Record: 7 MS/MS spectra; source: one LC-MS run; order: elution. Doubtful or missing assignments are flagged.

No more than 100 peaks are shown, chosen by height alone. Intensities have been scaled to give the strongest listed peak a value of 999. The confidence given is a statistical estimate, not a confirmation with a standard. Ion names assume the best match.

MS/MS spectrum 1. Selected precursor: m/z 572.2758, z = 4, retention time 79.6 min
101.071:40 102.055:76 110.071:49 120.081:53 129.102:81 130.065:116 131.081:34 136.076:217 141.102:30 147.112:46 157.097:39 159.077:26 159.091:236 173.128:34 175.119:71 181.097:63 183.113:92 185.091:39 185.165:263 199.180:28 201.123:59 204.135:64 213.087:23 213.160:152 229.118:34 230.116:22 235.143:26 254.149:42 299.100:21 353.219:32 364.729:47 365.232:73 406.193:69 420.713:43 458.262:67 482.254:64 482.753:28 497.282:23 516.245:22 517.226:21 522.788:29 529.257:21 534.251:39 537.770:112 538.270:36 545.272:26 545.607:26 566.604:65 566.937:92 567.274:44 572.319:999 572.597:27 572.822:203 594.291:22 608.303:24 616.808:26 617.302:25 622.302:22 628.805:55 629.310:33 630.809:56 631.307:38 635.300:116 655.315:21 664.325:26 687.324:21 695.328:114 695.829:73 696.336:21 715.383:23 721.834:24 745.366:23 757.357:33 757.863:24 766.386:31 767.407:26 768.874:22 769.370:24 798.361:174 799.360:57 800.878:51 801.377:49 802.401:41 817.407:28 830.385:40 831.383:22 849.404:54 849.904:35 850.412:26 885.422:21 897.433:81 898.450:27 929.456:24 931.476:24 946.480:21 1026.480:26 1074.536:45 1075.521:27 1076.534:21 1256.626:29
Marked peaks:
  101.07 imm(Q)
  102.06 imm(E)
  120.08 imm(F)
  129.10 y1-H2O
  136.08 imm(Y)
  147.11 y1
  159.09 imm(W)
  204.14 y2
  365.23 b3-NH3
  406.19 y4
  497.28 b4
  516.25 y5-H2O
  517.23 y5-NH3
  529.26 b10-NH3 2+
  534.25 y5
  537.77 b10 2+
  538.27 b10 2+ isotope
  622.30 b11-NH3 2+
  630.81 b11 2+
  631.31 b11 2+ isotope
  635.30 y6
  695.33 b12 2+
  695.83 b12 2+ isotope
  696.34 b12 2+ 2nd isotope
  715.38 b6
  798.36 y7
  799.36 y7 isotope
  897.43 y8
  929.46 b9-NH3
  946.48 b9
  1026.48 y9
  1074.54 b10
Sequence: KRPDFASSGQWEVYTQSN[+0.9840]GK
Confidence: very likely, 95%
Matched intensity: 35%

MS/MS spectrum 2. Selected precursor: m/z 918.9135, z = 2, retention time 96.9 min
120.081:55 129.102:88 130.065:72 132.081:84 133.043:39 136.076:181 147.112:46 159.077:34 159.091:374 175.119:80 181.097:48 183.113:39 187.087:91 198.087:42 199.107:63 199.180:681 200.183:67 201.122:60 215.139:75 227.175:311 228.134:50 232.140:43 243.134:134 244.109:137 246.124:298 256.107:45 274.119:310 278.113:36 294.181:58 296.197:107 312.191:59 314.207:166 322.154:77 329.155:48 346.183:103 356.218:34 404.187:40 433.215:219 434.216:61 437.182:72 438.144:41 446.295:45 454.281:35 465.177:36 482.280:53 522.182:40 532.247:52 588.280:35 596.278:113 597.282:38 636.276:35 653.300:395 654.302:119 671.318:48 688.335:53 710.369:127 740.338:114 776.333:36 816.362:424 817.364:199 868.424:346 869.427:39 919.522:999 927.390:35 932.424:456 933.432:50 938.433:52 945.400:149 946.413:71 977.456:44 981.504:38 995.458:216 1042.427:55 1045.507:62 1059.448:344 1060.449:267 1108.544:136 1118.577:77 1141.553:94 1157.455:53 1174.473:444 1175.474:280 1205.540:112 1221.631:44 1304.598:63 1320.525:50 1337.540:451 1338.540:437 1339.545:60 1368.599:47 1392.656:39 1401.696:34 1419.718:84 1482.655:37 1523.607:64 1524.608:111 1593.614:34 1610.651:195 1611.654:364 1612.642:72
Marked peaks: no assignments
Sequence: no confident match

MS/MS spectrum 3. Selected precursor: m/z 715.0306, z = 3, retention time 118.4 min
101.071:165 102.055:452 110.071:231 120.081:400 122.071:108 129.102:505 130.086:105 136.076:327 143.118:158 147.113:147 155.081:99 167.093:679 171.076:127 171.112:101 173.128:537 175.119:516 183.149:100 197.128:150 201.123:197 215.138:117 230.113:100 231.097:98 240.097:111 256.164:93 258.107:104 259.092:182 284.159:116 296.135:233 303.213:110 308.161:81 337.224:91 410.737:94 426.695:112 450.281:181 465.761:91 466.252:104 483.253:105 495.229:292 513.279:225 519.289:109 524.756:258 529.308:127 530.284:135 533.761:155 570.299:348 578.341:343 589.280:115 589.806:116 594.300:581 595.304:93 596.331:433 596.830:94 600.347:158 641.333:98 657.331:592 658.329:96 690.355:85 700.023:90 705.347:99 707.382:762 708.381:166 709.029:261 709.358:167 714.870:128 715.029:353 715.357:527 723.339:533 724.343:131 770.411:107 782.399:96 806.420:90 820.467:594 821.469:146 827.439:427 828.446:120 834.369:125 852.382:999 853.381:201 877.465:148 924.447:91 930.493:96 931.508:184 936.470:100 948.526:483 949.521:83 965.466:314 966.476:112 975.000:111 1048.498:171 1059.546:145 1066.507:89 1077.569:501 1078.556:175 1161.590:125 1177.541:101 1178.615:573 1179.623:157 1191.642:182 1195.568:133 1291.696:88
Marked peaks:
  101.07 imm(Q)
  102.06 imm(E)
  110.07 imm(H)
  120.08 imm(F)
  143.12 internal AV-CO
  167.09 a1
  171.11 internal AV
  175.12 y1
  197.13 internal LT-H2O
  215.14 internal LT
  230.11 internal TQ
  231.10 internal TE
  240.10 internal EQ-H2O
  258.11 internal EQ
  259.09 internal EE
  296.14 b2
  303.21 y2
  410.74 y6 2+
  426.70 b7 2+
  450.28 y3
  465.76 y7-H2O 2+
  466.25 y7-NH3 2+
  495.23 b4
  524.76 b9-H2O 2+
  530.28 y8-H2O 2+
  533.76 b9 2+
  578.34 y4
  589.28 b10-H2O 2+
  589.81 y9 2+
  594.30 b5
  595.30 b5 isotope
  690.36 y5-NH3
  707.38 y5
  708.38 y5 isotope
  709.03 prec-H2O 3+
  709.36 prec-H2O 3+ isotope
  715.03 prec 3+
  723.34 b6
  724.34 b6 isotope
  820.47 y6
  821.47 y6 isotope
  834.37 b7-H2O
  852.38 b7
  853.38 b7 isotope
  948.53 y7
  965.47 b8
  966.48 b8 isotope
  975.00 y16 2+
  1048.50 b9-H2O
  1066.51 b9
  1077.57 y8
  1161.59 y9-NH3
  1177.54 b10-H2O
  1178.62 y9
  1179.62 y9 isotope
  1291.70 y10
Sequence: H[+57.0215]TQAVEELTEQLEQFKR
Confidence: very likely, 90%
Matched intensity: 63%

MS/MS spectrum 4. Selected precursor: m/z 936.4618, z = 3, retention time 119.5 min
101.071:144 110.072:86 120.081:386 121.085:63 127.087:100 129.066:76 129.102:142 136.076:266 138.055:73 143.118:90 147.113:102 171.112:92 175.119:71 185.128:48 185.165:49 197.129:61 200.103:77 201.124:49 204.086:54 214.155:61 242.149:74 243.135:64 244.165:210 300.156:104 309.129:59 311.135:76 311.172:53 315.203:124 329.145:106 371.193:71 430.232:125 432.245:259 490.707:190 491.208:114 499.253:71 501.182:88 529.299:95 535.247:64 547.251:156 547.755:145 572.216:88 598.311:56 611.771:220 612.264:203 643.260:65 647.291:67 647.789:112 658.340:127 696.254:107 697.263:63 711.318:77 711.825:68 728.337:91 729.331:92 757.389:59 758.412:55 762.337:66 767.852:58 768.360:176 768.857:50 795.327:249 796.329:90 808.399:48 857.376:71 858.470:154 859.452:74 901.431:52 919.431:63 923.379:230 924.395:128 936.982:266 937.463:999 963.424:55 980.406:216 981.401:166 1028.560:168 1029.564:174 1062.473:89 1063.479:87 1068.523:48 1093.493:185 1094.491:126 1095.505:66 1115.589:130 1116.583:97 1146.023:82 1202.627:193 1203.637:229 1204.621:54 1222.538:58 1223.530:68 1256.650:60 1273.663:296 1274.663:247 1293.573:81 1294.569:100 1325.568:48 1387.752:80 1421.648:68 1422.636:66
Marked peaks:
  101.07 imm(Q)
  110.07 imm(H)
  129.10 y1-H2O
  147.11 y1
  244.17 y2
  300.16 internal GLE
  309.13 b2
  311.14 internal EAQ-H2O
  315.20 y3
  329.15 internal EAQ
  371.19 internal GLEA
  430.23 y4
  490.71 b8 2+
  491.21 b8 2+ isotope
  529.30 y5
  547.25 b9 2+
  547.76 b9 2+ isotope
  611.77 b10 2+
  647.29 b11 2+
  658.34 y6
  696.25 b5
  697.26 b5 isotope
  711.32 b12 2+
  711.83 b12 2+ isotope
  767.85 b13 2+
  795.33 b6
  796.33 b6 isotope
  923.38 b7
  980.41 b8
  1028.56 y10
  1029.56 y10 isotope
  1093.49 b9
  1094.49 b9 isotope
  1115.59 y11
  1116.58 y11 isotope
  1202.63 y12
  1203.64 y12 isotope
  1222.54 b10
  1256.65 y13-NH3
  1273.66 y13
  1274.66 y13 isotope
  1293.57 b11
  1294.57 b11 isotope
  1421.65 b12
Sequence: NH[+57.0215]EEEVQGLEAQIASSGLTVEVDAPK
Confidence: likely, 65%

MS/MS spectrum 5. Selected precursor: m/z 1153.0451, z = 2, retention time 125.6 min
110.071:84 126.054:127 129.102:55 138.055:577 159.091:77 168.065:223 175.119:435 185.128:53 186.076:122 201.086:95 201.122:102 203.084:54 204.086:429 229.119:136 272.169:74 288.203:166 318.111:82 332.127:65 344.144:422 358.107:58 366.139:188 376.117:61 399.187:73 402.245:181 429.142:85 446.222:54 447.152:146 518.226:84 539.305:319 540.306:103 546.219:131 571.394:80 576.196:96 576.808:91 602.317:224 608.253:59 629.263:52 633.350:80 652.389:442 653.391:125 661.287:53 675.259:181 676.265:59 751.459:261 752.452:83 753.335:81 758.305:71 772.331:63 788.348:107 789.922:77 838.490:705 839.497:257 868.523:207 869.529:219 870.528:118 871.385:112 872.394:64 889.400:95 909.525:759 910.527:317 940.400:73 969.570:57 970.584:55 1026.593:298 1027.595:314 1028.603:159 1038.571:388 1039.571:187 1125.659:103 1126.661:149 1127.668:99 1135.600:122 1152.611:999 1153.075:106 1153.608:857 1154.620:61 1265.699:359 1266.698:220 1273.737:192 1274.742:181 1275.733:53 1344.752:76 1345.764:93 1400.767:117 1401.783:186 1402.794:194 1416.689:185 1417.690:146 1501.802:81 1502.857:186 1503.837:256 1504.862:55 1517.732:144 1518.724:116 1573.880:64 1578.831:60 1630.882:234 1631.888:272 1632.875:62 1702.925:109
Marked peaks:
  110.07 imm(H)
  175.12 y1
  201.09 b2
  288.20 y2
  402.25 y3
  539.31 y4
  540.31 y4 isotope
  576.81 y10 2+
  633.35 y11 2+
  652.39 y5
  653.39 y5 isotope
  751.46 y6
  758.31 b7-H2O
  838.49 y7
  839.50 y7 isotope
  909.53 y8
  910.53 y8 isotope
  1038.57 y9
  1039.57 y9 isotope
  1135.60 y10-NH3
  1265.70 y11
  1266.70 y11 isotope
Sequence: AEDM[+15.9949]AELTC[+57.0215]LNEASVLHNLR with an M+3 precursor
Confidence: near certain, 99%
Matched intensity: 33%

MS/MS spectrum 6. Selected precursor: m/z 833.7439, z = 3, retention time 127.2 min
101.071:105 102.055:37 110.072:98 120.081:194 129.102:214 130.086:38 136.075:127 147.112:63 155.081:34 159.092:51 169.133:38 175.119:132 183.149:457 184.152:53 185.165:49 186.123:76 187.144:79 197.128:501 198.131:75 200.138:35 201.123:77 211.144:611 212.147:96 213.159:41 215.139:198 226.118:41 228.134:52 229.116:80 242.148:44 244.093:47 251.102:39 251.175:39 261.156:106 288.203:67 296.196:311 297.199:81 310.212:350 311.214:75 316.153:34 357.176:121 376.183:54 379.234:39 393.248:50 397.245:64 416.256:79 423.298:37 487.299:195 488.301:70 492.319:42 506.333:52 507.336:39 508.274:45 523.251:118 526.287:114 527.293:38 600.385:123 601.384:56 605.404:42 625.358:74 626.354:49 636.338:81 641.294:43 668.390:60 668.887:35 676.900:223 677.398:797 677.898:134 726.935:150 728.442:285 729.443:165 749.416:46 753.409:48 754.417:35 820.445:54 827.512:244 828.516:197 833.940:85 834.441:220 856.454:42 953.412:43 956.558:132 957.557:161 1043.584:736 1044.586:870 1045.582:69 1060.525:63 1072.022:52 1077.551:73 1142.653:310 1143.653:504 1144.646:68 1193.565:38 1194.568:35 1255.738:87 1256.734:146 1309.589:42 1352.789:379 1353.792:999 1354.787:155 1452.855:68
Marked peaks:
  101.07 imm(Q)
  102.06 imm(E)
  110.07 imm(H)
  120.08 imm(F)
  129.10 y1-H2O
  130.09 y1-NH3
  147.11 y1
  201.12 a2
  229.12 b2
  261.16 y2
  357.18 b3
  376.18 y3
  523.25 y4
  636.34 y5
  749.42 y6
  820.45 y7
  1060.53 y9-NH3
  1072.02 y17 2+
  1077.55 y9
  1193.57 y19 2+
  1309.59 b10
Sequence: IDQLEC[+57.0215]DH[+57.0215]QLIQEALIFDNK
Confidence: long shot, 25%
Competing matches: IDQLEC[+57.0215]D[+57.0215]HQLIQEALIFDNK [long shot, 10%]; IDQLE[+57.0215]C[+57.0215]DHQLIQEALIFDNK [long shot, 5%]
Too few site-determining ions to place the modification firmly.

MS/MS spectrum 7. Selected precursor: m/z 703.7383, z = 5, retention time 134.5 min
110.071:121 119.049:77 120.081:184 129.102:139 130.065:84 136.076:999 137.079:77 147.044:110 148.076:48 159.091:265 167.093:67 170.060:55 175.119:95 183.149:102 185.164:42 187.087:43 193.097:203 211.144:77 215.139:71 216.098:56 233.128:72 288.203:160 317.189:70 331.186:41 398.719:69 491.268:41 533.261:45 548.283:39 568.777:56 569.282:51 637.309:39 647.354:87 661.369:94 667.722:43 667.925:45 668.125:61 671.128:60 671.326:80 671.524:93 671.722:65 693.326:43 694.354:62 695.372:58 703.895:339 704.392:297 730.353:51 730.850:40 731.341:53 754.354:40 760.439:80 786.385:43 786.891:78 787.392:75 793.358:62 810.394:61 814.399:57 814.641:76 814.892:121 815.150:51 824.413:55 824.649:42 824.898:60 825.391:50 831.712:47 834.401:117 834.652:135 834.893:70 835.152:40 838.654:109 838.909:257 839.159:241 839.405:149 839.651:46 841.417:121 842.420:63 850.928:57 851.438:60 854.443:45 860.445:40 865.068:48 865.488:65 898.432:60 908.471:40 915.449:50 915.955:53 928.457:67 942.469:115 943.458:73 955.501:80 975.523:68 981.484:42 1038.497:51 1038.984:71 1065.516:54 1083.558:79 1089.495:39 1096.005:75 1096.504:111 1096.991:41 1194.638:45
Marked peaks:
  110.07 imm(H)
  120.08 imm(F)
  136.08 imm(Y)
  137.08 imm(Y) isotope
  159.09 imm(W)
  175.12 y1
  233.13 a2
  288.20 y2
  568.78 y8 2+
  569.28 y8 2+ isotope
  637.31 y9 2+
  647.35 internal PIEHGI
  671.13 y26 5+
  671.33 y26 5+ isotope
  671.52 y26 5+ 2nd isotope
  671.72 y26 5+ 3rd isotope
  694.35 y5
  730.35 y10 2+
  730.85 y10 2+ isotope
  786.89 y11 2+
  787.39 y11 2+ isotope
  841.42 y6
  842.42 y6 isotope
  850.93 y12 2+
  915.45 y13 2+
  915.96 y13 2+ isotope
  942.47 y7
  1038.50 y15 2+
  1096.01 y16 2+
  1096.50 y16 2+ isotope
Sequence: YPIEHGIITNWDDMEKIWHH[+57.0215]TFYNELR
Confidence: very likely, 90%
Matched intensity: 39%

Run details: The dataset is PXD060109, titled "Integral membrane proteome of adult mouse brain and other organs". The sample was sourced from Mus musculus. The enzyme used for digestion was trypsin.